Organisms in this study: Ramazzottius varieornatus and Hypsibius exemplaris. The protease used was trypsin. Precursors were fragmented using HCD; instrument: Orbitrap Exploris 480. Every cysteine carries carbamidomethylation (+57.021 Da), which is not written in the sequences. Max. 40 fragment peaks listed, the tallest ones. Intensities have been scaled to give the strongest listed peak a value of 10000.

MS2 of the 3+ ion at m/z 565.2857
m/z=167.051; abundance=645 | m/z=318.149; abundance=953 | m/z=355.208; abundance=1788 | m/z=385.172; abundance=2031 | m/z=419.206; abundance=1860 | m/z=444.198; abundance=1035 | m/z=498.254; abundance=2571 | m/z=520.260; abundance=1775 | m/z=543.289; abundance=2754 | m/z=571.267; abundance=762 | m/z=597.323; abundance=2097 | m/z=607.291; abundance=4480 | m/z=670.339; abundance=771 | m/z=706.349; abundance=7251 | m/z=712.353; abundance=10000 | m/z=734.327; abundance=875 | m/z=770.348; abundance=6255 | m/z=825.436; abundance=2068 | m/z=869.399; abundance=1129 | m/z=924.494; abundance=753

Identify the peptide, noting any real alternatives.
PTGELVDIVYSTPM[Oxidation]R
Assignment confidence: 95%

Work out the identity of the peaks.
355.208 y3-CH4SO
385.172 b4
419.206 y3
498.254 b5
520.260 y4
543.289 y5-CH4SO
597.323 b6
607.291 y5
706.349 y6-CH4SO
712.353 b7
770.348 y6
825.436 b8
924.494 b9

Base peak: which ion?
m/z 712.353 is b7: the first 7 residues (PTGELVD), charge 1+.

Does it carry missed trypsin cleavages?
Zero.